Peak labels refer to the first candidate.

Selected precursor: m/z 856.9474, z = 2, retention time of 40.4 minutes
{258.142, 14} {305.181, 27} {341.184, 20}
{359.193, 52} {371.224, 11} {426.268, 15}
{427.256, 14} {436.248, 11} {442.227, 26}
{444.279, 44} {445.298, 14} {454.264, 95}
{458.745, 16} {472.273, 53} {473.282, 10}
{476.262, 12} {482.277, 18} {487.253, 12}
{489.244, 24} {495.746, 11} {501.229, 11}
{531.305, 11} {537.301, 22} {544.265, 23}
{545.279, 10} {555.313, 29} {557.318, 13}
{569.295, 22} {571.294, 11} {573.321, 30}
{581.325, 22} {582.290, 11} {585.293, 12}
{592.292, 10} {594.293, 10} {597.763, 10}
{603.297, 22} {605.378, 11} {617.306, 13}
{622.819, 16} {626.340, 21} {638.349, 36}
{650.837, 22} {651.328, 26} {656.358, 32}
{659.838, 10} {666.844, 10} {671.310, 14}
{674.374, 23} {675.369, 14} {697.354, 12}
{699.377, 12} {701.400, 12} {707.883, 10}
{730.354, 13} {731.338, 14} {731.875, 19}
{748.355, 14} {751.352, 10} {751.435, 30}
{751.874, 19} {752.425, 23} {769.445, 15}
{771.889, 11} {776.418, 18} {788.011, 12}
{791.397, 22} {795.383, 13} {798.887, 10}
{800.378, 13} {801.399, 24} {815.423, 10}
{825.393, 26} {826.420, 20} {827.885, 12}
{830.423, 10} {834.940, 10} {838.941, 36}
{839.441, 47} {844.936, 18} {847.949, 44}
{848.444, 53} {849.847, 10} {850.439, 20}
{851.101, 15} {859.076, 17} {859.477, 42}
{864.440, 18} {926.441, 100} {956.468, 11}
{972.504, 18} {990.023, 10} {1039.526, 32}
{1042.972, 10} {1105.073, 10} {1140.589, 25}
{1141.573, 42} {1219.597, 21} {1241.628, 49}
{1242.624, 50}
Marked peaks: 305.181 = y3, 581.325 = y5, 825.393 = y7, 926.441 = y8, 1039.526 = y9, 1140.589 = y10, 1241.628 = y11, 771.889 = y14^2+, 258.142 = b3, 359.193 = b4, 472.273 = b5, 573.321 = b6, 674.374 = b7, 791.397 = y15-H2O^2+, 341.184 = b4-H2O, 454.264 = b5-H2O, 555.313 = b6-H2O, 656.358 = b7-H2O, 769.445 = b8-H2O, 444.279 = a5, 847.949 = p-H2O^2+, 848.444 = p-NH3^2+, 1242.624 = y11 iso1
Suggested sequence: LGSTITTITEDYLSAK, probability 0.99
PTMs: none
Monoisotopic mass: 1711.8880 Da
Share of listed intensity explained: 41%
Residues the ladder does not order: L1-G2, E10-D11, Y12-L13, S14-K16

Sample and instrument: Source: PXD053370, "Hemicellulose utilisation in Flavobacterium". The sample derives from Flavobacterium sp. F52. Experimental condition: material: whole cells; medium: minimal A medium with glucose. Enzyme used for proteolysis: trypsin. Spectra were acquired on Orbitrap Fusion.